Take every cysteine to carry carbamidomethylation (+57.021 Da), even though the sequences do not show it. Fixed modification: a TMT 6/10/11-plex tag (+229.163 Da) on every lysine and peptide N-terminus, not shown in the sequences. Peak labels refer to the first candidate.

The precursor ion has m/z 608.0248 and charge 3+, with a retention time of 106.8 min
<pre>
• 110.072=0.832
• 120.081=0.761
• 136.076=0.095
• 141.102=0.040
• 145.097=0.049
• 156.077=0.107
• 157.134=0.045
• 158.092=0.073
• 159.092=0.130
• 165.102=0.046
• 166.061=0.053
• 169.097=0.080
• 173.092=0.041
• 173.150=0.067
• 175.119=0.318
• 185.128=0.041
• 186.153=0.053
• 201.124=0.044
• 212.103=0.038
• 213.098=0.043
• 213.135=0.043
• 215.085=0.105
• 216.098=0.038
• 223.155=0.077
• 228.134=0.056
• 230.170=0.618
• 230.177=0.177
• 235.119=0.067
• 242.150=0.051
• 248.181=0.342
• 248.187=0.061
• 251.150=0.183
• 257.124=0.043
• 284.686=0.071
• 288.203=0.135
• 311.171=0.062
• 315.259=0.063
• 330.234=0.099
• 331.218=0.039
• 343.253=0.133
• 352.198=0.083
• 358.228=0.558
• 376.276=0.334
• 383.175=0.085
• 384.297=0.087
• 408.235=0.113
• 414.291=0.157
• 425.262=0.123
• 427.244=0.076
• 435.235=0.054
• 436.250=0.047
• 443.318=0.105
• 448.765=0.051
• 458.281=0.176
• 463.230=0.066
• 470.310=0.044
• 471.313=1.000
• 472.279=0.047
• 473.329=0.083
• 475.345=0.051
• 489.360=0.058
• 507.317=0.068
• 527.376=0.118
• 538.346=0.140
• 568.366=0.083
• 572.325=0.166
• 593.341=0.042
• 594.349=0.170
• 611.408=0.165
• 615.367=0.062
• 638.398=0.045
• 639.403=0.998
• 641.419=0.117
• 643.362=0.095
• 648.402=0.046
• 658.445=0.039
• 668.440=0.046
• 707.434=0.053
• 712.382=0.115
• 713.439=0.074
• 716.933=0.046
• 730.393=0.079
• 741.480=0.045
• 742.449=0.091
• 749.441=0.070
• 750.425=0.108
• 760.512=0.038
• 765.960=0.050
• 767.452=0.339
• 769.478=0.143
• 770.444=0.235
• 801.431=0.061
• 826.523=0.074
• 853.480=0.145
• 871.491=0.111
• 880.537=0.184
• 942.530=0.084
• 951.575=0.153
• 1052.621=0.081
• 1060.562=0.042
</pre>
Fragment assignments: 110.07: immonium H, 141.10: internal PA-CO, 145.10: internal TA-CO, 157.13: internal AL-CO, 158.09: y1-NH3, 169.10: internal PA, 173.09: internal TA, 175.12: y1, 185.13: internal AL, 213.14: y3^2+, 223.16: internal LH-CO, 230.17: tag ion, 242.15: internal LQ, 251.15: internal LH, 288.20: y2, 330.23: a1, 352.20: internal TLH, 358.23: b1, 408.24: y3-NH3, 425.26: y3, 443.32: a2, 471.31: b2, 538.35: y4, 568.37: b3, 611.41: a4, 639.40: b4, 742.45: a5, 749.44: y6-H2O, 750.43: y6-NH3, 767.45: y6, 770.44: b5, 853.48: b6-H2O, 871.49: b6, 880.54: y7, 942.53: b7, 951.58: y8, 1052.62: y9
Candidate sequences:
1) QLPAMTALQTLHLR [high, 99%]
Chemical formula: C78[13C]4H141N22[15N]O21S
Monoisotopic mass: 1821.0498 Da
Precursor mass error: +1.5 ppm
Share of listed intensity explained: 56%
Bond coverage: 12 of 13
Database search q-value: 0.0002
Protein match: Protein flightless-1 homolog (FLII, Q13045)
Position in protein: 193-206
Organism: Homo sapiens
Residues the ladder does not order: Q9-T10

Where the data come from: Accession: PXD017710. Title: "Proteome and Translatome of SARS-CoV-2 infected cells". The sample originates from Homo sapiens. Sample details: run type: fraction series; material: cells; fraction: 8. The proteins had been digested by trypsin. MS instrument: Q Exactive HF | fragmentation: HCD.